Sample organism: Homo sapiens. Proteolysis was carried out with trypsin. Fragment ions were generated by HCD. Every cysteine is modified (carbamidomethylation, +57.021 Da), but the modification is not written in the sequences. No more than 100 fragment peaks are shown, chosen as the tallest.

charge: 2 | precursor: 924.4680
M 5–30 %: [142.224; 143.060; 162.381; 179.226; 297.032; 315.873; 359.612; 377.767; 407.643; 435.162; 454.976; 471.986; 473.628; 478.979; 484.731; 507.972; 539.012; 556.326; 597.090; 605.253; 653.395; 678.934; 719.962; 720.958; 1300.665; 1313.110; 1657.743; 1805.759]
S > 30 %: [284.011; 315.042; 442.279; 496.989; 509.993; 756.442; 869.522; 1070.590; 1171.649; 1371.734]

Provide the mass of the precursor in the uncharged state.
That works out to 1846.921 Da: (m/z − 1.00728) × 2.

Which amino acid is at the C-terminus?
Arginine (R).

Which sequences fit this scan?
LDTM[Oxidation]AETNSISLNGPLR
Posterior probability: 0.99

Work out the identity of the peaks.
442.279: y4
556.326: y5
756.442: y7
869.522: y8
1070.590: y10
1171.649: y11
1300.665: y12
1371.734: y13

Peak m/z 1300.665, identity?
The annotation at m/z 1300.665 is y12, which stands for the last 12 residues (ETNSISLNGPLR), charge 1+.

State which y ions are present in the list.
y4, y5, y7, y8, y10, y11, y12 and y13.

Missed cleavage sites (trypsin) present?
It has none.